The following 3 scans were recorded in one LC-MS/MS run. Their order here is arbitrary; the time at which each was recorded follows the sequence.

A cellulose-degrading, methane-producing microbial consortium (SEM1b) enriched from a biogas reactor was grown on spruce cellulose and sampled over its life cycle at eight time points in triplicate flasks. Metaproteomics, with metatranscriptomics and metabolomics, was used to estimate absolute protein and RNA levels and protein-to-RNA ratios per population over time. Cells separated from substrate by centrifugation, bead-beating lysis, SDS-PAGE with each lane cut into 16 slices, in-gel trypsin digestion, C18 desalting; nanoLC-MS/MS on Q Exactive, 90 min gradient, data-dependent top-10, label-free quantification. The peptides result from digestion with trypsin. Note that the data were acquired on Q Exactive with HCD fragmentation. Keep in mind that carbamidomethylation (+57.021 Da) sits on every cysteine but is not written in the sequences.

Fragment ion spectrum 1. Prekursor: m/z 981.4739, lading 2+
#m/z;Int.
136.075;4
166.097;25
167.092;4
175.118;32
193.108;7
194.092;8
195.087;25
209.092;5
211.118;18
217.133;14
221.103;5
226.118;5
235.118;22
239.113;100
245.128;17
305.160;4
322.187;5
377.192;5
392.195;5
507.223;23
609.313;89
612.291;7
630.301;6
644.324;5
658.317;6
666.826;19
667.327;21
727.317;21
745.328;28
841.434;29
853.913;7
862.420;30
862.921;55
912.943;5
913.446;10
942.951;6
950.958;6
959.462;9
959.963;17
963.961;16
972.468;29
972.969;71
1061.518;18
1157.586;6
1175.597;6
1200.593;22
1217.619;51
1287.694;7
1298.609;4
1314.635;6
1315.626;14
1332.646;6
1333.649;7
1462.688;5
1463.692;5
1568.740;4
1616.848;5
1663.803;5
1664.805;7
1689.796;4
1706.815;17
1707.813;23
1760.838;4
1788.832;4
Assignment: HTPFFN[+0.9840]GYRPQFFFR
P(correct): 99%
Explained peaks:
239.11,b2
609.31,y9++
972.97,p-NH3++
862.92,y13++ 13C
1217.62,y9
175.12,y1
862.42,y13++
841.43,y6
972.47,p-H2O++
745.33,b6
507.22,int PFFN[+0.9840]
1707.81,y13-NH3 13C
1200.59,y9-NH3
667.33,y10++ 13C
727.32,b6-H2O
666.83,y10++
211.12,a2
1706.82,y13-NH3
245.13,int PF
1315.63,y10-NH3
217.13,int PF-CO
913.45,y14++ 13C
1333.65,y10 13C
612.29,b5-H2O
853.91,y13-NH3++
1332.65,y10
658.32,y10-NH3++
630.30,b5
226.12,int PQ
377.19,int GYR
322.19,y2
221.10,b2-H2O
912.94,y14++
1463.69,y11-NH3 13C
1462.69,y11-NH3
392.20,int PFF
305.16,y2-NH3
136.08,immonium Y
Elution time: 31.2 minutes

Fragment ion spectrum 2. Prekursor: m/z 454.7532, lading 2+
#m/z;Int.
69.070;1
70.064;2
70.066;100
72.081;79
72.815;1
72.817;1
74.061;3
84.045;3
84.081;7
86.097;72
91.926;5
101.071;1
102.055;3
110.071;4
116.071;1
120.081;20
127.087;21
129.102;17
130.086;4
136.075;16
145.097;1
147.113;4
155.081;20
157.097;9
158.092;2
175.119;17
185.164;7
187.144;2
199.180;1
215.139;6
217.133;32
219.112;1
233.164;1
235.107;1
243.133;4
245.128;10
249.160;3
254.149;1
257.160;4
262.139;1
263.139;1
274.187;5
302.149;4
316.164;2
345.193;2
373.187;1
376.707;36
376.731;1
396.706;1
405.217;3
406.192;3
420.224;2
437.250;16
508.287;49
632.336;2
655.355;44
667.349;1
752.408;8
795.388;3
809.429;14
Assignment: VGPFAYVR
P(correct): 99%
Explained peaks:
70.07,immonium P
72.08,immonium V
508.29,y4
655.36,y5
376.71,y6++
217.13,int PF-CO
127.09,int GP-CO
120.08,immonium F
155.08,int GP
175.12,y1
129.10,a2
437.25,y3
136.08,immonium Y
809.43,y7
245.13,int PF
157.10,b2
752.41,y6
274.19,y2
302.15,int GPF
257.16,y2-NH3
405.22,y7++
316.16,int PFA
158.09,y1-NH3
420.22,y3-NH3
219.11,int FA
254.15,b3
373.19,int GPFA
396.71,y7-NH3++
235.11,int AY
263.14,int YV
Elution time: 18.6 minutes

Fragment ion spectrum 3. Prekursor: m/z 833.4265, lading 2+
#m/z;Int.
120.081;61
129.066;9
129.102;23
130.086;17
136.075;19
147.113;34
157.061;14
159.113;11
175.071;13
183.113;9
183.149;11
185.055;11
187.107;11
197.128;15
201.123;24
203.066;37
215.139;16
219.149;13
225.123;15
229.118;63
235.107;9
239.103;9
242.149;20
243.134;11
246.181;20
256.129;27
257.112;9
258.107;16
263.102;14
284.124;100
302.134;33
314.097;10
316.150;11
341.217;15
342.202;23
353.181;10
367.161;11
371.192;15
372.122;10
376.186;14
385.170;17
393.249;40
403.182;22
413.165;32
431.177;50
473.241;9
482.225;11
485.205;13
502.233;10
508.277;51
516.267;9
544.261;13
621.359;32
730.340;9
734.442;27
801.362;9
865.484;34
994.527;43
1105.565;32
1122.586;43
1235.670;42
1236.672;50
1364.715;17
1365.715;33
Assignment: N[+0.9840]SVELQEMLLDFVK
P(correct): 98%
Explained peaks:
284.12,b3-H2O
229.12,int VE
120.08,immonium F
508.28,y4
431.18,b4
1236.67,y10 13C
994.53,y8
1122.59,y9
1235.67,y10
393.25,y3
203.07,b2
147.11,y1
865.48,y7
302.13,b3
413.17,b4-H2O
621.36,y5
1105.57,y9-NH3
734.44,y6
201.12,int VE-CO
342.20,int VEL
129.10,y1-H2O
403.18,a4
246.18,y2
242.15,int LQ
130.09,y1-NH3
1364.72,y11
258.11,int QE
215.14,int EL-CO
225.12,int EL-H2O
371.19,int ELQ
376.19,int LDF
263.10,int DF
175.07,a2
544.26,b5
243.13,int EL
185.06,b2-H2O
316.15,int SVE
159.11,int SV-CO
187.11,int SV
353.18,int ELQ-H2O
502.23,int LQEM
801.36,b7
516.27,a5
235.11,int DF-CO
473.24,int MLLD
Elution time: 68.5 minutes